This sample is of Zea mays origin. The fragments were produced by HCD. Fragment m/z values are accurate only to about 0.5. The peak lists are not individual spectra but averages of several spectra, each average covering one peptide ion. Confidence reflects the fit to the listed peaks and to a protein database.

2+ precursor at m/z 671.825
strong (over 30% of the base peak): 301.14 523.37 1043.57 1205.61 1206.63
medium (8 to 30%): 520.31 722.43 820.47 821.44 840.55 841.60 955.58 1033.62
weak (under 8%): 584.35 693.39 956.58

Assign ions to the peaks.
523.37 is y5; 840.55 is y8 +AFV; 955.58 is y9 +D; 1205.61 is y11 +YS; 301.14 is b2 +HY; 820.47 is b7; 1033.62 is b10 +VGG; 693.39 is a6; 841.60 is y8 iso1; 956.58 is y9 iso1; 1206.63 is y11 iso1

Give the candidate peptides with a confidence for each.
HYSDAFVVGGYK, confident, 99%

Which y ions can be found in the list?
y5, y8, y9 and y11.